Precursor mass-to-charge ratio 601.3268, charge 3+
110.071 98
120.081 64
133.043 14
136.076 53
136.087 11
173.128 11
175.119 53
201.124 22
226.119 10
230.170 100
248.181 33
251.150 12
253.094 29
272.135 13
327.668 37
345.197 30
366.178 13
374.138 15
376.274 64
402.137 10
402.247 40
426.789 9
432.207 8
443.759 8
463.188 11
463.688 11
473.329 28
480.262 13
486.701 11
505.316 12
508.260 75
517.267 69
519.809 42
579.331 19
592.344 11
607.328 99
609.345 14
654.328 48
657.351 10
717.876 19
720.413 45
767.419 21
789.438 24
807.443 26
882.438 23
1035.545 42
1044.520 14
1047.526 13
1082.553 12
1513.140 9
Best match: [+229.1629]-DYVLSLDLHDINR, 0.99
Mods: a TMT 6/10/11-plex tag on the N-terminus | Mass error: +0.7 ppm | Cleavages seen: 11 of 12 | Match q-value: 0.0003 | Protein's organism: Homo sapiens | Neutral mass: 1800.959 Da | Stretches of unproven order: I11-N12
Interpreted peaks: 175.12 -> y1 | 402.25 -> y3 | 517.27 -> y4 | 654.33 -> y5 | 327.67 -> y5++ | 767.42 -> y6 | 882.44 -> y7 | 1082.55 -> y9 | 345.20 -> b1 | 508.26 -> b2 | 607.33 -> b3 | 720.41 -> b4 | 807.44 -> b5 | 1035.55 -> b7 | 272.14 -> y2-NH3 | 789.44 -> b5-H2O | 480.26 -> a2 | 579.33 -> a3 | 173.13 -> int. LS-CO | 201.12 -> int. LS | 251.15 -> int. LH | 253.09 -> int. HD | 366.18 -> int. DLH | 110.07 -> imm. H | 136.08 -> imm. Y | 230.17 -> cleaved tag

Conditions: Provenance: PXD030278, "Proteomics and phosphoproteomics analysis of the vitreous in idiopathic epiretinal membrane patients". Sample species: Homo sapiens. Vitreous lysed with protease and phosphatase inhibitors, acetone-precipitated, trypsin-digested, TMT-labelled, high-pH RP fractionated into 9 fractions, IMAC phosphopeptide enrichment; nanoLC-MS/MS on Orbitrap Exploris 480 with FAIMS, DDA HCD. Sample details: material: vitreous humor. For digestion, trypsin was used. Instrument: Orbitrap Exploris 480 (fragmentation by HCD).